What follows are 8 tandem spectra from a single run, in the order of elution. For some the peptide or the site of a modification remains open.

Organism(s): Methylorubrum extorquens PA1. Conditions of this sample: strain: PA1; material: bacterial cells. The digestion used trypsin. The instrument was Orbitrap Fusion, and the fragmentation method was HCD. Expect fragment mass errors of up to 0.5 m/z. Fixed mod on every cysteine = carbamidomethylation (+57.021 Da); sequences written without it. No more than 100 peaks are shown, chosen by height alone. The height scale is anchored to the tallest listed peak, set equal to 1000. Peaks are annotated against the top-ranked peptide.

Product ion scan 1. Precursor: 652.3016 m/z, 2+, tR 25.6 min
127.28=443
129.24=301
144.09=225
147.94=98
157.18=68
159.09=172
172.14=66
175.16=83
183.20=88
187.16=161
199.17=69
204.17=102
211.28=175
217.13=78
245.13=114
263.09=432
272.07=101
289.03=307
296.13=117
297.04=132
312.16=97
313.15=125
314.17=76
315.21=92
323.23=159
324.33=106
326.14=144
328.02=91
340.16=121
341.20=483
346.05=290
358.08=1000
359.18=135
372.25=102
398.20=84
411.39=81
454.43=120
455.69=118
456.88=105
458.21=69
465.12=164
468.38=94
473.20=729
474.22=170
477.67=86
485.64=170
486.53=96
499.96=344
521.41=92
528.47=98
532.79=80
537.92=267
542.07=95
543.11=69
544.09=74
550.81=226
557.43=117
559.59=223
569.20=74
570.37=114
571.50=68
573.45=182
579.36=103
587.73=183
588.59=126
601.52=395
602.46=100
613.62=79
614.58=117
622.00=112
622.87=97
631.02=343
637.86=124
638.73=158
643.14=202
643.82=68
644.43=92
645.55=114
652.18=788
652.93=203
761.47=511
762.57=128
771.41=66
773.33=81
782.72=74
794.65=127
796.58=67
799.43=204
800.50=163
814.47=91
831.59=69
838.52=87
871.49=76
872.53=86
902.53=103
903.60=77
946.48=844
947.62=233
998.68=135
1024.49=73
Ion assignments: y1 = 147.94, y2 = 263.09, y4 = 473.20, y5 = 601.52, y6 = 761.47, y8 = 946.48, y9++ = 537.92, y10++ = 573.45, b1 = 159.09, b3 = 358.08, b7 = 831.59, y2-H2O = 245.13, y7-H2O = 871.49, b3-H2O = 340.16, b3-NH3 = 341.20, b4-NH3 = 398.20, b7-NH3 = 814.47, b9-NH3 = 1024.49, b3 isotope = 359.18, y4 isotope = 474.22, y5 isotope = 602.46, y6 isotope = 762.57, y8 isotope = 947.62
Putative peptide: (+43.01)-DAKGQCKPLDE
Reliability: 0.60
Other candidates: DAK(+43.01)GQCKPLDE [0.25]
Too few site-determining ions to place the modification firmly.

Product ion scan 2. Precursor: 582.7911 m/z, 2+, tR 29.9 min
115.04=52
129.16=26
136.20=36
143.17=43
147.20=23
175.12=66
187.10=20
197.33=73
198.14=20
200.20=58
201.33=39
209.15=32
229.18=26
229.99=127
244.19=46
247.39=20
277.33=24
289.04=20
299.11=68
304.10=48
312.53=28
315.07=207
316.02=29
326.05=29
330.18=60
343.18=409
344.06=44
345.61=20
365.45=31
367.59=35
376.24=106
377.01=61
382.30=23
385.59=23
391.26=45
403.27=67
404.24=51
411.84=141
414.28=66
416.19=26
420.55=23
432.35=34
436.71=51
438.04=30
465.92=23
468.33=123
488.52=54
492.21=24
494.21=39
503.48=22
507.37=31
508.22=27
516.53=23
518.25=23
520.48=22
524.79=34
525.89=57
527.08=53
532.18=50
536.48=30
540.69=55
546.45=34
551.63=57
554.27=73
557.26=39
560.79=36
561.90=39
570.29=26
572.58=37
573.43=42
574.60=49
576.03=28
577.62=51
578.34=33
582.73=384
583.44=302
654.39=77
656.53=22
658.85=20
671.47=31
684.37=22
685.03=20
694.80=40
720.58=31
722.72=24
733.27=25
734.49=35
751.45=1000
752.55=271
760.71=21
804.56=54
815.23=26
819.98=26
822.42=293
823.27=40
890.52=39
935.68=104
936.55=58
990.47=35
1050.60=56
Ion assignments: y1 = 175.12, y2 = 304.10, y3 = 403.27, y5 = 654.39, y6 = 751.45, y6++ = 376.24, y7 = 822.42, y7++ = 411.84, y8 = 935.68, y8++ = 468.33, y9 = 1050.60, b1 = 115.04, b2 = 229.99, b3 = 343.18, b4 = 414.28, b9 = 990.47, a3 = 315.07, y6 isotope = 752.55, y7 isotope = 823.27, y8 isotope = 936.55
Putative peptide: (+43.01)-ADLAPNHVER
Reliability: 0.90
Other candidates: n/a
Modifications: carbamylation on the N-terminus | Protein match: Peptidyl-prolyl cis-trans isomerase (ppiB, A0A1S1P3R2)

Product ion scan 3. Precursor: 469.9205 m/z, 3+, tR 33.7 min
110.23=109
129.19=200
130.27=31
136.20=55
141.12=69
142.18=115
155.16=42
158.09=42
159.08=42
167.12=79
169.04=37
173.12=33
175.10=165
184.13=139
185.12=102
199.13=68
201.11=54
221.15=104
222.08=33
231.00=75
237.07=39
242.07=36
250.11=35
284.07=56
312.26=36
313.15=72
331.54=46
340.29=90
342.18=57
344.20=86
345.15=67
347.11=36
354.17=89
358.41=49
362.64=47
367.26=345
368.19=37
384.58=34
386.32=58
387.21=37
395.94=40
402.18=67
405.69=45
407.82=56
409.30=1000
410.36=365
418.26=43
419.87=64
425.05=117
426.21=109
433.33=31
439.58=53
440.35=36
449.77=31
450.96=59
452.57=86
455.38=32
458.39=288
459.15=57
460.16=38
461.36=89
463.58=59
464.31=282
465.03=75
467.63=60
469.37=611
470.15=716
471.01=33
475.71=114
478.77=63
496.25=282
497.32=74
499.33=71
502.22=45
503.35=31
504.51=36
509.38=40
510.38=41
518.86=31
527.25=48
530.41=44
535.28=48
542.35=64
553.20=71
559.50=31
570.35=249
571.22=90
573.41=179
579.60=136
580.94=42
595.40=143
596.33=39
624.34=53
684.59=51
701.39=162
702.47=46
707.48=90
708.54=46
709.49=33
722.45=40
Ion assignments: y1 = 175.10, y4 = 458.39, y5 = 573.41, y6 = 701.39, b2++ = 129.19, b3 = 386.32, b4 = 499.33, b5 = 570.35, b6 = 707.48, b6++ = 354.17, b8++ = 475.71, b7-H2O++ = 409.30, p-H2O+++ = 464.31, immonium H = 110.23, b5 isotope = 571.22, y6 isotope = 702.47, b6 isotope = 708.54
Putative peptide: (+43.01)-GREIAHQDIGLR
Reliability: 0.55
Other candidates: n/a

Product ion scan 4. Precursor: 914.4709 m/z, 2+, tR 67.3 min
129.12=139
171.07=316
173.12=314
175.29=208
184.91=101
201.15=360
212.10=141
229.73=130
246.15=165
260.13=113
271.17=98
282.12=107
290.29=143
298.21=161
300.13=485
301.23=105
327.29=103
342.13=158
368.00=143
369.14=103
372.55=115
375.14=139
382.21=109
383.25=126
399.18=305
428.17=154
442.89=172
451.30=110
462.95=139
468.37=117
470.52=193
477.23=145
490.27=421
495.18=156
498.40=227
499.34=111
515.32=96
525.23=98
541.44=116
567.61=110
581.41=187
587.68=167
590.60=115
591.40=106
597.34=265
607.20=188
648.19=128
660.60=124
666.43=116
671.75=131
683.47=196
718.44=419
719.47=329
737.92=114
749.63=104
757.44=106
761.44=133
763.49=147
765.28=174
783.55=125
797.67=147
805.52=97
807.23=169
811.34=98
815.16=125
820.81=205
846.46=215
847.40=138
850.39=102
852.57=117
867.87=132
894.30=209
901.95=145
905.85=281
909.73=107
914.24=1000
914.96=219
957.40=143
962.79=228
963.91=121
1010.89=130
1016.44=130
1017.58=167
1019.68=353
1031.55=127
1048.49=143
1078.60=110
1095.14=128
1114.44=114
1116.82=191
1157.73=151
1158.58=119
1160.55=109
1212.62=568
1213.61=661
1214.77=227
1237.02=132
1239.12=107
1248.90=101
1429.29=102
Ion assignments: y1 = 175.29, y2 = 290.29, y4 = 490.27, y6 = 718.44, y7 = 846.46, y9 = 1016.44, y11 = 1212.62, b2 = 201.15, b3 = 300.13, b4 = 399.18, b8 = 811.34, b3-H2O = 282.12, b5-H2O = 468.37, b6-H2O = 597.34, a2 = 173.12, p-NH3++ = 905.85, y7 isotope = 847.40
Putative peptide: SIVVSEPVGLQPMEADR with an M+1 precursor
Reliability: 0.98
Other candidates: n/a
Modifications: none

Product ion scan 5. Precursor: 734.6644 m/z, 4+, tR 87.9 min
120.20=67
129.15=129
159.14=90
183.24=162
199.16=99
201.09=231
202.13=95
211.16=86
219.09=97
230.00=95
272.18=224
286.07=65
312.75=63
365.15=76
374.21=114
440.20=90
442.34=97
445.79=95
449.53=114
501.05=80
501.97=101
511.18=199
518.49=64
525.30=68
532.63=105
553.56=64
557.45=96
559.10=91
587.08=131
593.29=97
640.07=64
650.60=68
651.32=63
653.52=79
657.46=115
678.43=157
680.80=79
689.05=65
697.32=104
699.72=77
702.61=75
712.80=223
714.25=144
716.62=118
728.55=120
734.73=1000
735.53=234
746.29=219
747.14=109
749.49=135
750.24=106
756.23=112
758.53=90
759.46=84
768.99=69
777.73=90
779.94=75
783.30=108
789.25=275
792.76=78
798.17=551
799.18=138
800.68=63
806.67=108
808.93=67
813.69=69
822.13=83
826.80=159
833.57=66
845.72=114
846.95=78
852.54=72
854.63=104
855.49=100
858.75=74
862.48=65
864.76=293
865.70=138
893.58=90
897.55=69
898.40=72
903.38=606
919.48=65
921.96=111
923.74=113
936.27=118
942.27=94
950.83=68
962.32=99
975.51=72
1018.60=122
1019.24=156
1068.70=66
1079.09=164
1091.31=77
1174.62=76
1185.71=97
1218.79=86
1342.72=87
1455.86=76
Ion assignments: y2 = 272.18, y7 = 897.55, y9++ = 557.45, y13++ = 749.49, y14++ = 798.17, y15++ = 854.63, y18++ = 1018.60, y19+++ = 712.80, y24+++ = 864.76, b19++ = 962.32, b2-H2O = 211.16, b5-H2O = 440.20, a2 = 201.09
Putative peptide: EVDGGLQTVSLKLPAIVTTDLRLNEPR with an M+1 precursor
Reliability: 0.98
Other candidates: n/a
Modifications: none

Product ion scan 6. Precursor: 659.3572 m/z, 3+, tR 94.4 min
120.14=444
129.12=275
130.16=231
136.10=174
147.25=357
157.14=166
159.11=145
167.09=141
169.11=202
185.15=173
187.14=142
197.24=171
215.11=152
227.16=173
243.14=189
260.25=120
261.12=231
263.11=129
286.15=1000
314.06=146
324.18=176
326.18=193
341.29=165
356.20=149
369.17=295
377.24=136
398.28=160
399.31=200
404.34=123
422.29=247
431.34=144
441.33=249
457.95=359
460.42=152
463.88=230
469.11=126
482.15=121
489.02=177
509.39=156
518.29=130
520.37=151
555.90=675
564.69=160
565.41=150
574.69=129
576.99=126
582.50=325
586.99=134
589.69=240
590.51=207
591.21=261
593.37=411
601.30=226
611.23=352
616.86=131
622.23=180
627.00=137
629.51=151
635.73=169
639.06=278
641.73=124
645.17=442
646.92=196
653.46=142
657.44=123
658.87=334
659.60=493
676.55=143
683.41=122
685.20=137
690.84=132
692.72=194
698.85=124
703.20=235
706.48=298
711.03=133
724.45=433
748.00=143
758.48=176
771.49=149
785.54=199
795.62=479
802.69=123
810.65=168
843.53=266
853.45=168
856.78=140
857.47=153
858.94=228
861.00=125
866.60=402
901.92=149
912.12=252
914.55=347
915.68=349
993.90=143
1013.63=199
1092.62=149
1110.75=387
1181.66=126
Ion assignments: y1 = 147.25, y2 = 260.25, y4 = 593.37, y5 = 706.48, y6 = 843.53, y7 = 914.55, y7++ = 457.95, y8 = 1013.63, y9 = 1110.75, y9++ = 555.90, y10 = 1181.66, y13++ = 748.00, y15+++ = 582.50, b3 = 369.17, b3++ = 185.15, b5 = 611.23, b6 = 724.45, b7++ = 398.28, b8 = 866.60, b13++ = 692.72, b14++ = 785.54, b15++ = 858.94, b16++ = 915.68, y1-H2O = 129.12, b4 or b9++ = 482.15, y11++ or b12-H2O++ = 627.00, y12++ or b13-H2O++ = 683.41, b7 or y14-H2O++ = 795.62, immonium F = 120.14, immonium W = 159.11
Putative peptide: (+43.01)-MGHIELAAPVAHIWFLK
Reliability: 0.75
Other candidates: n/a

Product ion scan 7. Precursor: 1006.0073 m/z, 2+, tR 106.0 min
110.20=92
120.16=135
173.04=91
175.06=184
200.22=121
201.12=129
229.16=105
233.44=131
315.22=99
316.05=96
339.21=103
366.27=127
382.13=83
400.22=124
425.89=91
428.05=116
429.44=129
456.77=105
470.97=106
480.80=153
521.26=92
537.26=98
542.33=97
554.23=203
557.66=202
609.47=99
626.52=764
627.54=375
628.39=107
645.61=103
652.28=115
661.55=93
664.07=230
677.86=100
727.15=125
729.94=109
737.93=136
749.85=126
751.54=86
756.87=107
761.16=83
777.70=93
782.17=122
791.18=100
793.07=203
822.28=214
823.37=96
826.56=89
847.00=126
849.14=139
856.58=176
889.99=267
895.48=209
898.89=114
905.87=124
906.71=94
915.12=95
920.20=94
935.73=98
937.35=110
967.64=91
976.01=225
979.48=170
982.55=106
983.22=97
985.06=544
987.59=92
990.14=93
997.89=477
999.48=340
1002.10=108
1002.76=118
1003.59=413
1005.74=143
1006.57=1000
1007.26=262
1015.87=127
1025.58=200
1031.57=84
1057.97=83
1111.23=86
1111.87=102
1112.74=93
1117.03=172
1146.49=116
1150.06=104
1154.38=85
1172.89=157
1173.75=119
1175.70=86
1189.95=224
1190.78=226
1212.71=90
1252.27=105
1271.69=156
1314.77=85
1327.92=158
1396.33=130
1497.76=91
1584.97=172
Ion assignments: y1 = 175.06, y6 = 626.52, y8 = 856.58, y9 = 1003.59, y11++ = 664.07, y15++ = 849.14, b2 = 200.22, b3 = 315.22, y2-NH3 = 229.16, y6-NH3 = 609.47, b6-H2O = 554.23, a4 = 400.22, p-NH3++ = 997.89, immonium H = 110.20, immonium F = 120.16, y6 isotope = 627.54
Putative peptide: (+43.01)-GVDLSGLHWFDDPVALAR
Reliability: 0.90
Other candidates: n/a
Modifications: carbamylation on the N-terminus | Protein match: Homoserine dehydrogenase (KEC54_11305, A0AAX3WKY6)

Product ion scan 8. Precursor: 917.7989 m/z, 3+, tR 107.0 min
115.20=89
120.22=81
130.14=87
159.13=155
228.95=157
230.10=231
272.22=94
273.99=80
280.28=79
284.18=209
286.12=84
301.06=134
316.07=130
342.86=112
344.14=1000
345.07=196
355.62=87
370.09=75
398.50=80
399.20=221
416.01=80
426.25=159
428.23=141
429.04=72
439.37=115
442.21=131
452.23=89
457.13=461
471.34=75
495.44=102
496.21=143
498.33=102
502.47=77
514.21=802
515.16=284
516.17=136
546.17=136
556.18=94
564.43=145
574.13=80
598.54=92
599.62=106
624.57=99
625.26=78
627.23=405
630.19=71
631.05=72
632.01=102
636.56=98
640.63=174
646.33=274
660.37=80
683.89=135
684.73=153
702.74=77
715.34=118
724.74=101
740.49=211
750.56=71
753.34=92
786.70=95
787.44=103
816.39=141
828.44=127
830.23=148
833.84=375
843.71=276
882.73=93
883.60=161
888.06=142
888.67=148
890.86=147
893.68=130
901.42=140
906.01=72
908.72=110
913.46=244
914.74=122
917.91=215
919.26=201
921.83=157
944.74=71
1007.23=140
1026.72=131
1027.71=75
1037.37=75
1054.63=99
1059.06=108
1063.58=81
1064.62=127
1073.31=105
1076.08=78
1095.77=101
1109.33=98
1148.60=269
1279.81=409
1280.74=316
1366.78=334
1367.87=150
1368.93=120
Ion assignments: y2 = 284.18, y3 = 399.20, y4 = 498.33, y8 = 913.46, y9 = 1026.72, y12 = 1279.81, y12++ = 640.63, y13 = 1366.78, y13++ = 683.89, y15++ = 833.84, y15+++ = 556.18, b3 = 344.14, b4 = 457.13, b5 = 514.21, b6 = 627.23, y1-NH3 = 130.14, b5-H2O = 496.21, a3 = 316.07, b1 or b2++ = 115.20, b7 or y14++ = 740.49, immonium W = 159.13, b5 isotope = 515.16, y9 isotope = 1027.71, y12 isotope = 1280.74, y13 isotope = 1367.87
Putative peptide: (+43.01)-ANDLGIICSVWLSPGVIQAESVDHK
Reliability: 0.90
Other candidates: n/a
Modifications: carbamylation on the N-terminus | Protein match: Formaldehyde-activating enzyme (KEC54_17400, A0AAX3W9U8)